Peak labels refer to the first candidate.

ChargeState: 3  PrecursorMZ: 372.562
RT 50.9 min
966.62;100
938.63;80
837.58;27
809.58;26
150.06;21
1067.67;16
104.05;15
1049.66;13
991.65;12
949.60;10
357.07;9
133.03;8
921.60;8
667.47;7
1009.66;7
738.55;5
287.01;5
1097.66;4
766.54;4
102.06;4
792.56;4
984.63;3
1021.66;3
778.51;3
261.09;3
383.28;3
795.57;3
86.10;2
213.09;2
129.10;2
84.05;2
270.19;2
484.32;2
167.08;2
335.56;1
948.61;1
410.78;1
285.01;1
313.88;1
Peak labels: 150.06 y1 +M, 270.19 b2 +RL, 667.47 b5 +KLR, 766.54 b6 +V, 837.58 b7 +A, 966.62 b8 +E, 261.09 y2-18, 410.78 b7-17(2+), 948.61 b8-18, 949.60 b8-17, 738.55 a6, 809.58 a7, 938.63 a8, 84.05 imm E-18, 86.10 imm L/I, 102.06 imm E, 104.05 imm M
Likeliest peptide: RLKLRVAEM, confident
Molecular formula: C48H90N16O12S
Calculated monoisotopic mass: 1114.6645 Da
Cleavages seen: 5 of 8
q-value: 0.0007
From protein: Plectin (PLEC, Q15149)
Location: 2521-2529
Taxon: Homo sapiens
Stretches of unproven order: R1-L2, K3-R5

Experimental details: organism=Homo sapiens. The sample: material: lung tumor tissue; clinical group: non-small cell lung carcinoma; extract: MHC class I immunoprecipitation (W6/32), eluted peptides. Prep note: protease digestion skipped. The mass spectrometer was orbitrap.